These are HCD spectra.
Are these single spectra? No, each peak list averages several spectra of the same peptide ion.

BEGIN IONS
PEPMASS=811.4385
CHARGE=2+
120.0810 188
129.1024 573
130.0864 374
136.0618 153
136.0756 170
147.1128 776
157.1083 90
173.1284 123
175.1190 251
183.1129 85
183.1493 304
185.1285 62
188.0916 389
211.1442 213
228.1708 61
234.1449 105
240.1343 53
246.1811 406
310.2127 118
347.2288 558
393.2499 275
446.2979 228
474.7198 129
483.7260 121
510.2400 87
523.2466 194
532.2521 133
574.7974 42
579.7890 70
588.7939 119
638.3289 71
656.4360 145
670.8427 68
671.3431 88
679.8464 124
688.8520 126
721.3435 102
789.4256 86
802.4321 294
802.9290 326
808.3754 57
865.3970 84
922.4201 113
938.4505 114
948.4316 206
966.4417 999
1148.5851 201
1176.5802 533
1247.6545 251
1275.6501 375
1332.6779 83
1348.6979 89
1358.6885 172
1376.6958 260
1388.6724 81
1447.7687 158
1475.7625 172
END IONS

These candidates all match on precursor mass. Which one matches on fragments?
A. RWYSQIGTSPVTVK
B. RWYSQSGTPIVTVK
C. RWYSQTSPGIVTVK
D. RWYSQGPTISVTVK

B, sequence RWYSQSGTPIVTVK.

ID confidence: 0.99
Peak identities:
y(1)	147.11
y(2)	246.18
y(3)	347.23
y(4)	446.30
y(6)	656.44
b(5)	721.34
b(6)	808.38
b(7)	865.40
b(8)	966.44
b(8)++	483.73
b(9)++	532.25
b(10)	1176.58
b(10)++	588.79
b(11)	1275.65
b(11)++	638.33
b(12)	1376.70
b(12)++	688.85
b(13)	1475.76
y(1)-H2O	129.10
y(1)-NH3	130.09
y(2)-H2O	228.17
y(13)-H2O	1447.77
b(8)-H2O	948.43
b(8)-H2O++	474.72
b(9)-H2O++	523.25
b(10)-H2O++	579.79
b(12)-H2O	1358.69
b(12)-H2O++	679.85
a(8)	938.45
a(10)	1148.59
a(11)	1247.65
a(12)	1348.70
p-H2O++	802.43
p-NH3++	802.93
int(PI-CO)	183.15
int(PI)	211.14
int(PIV)	310.21
immonium Y	136.08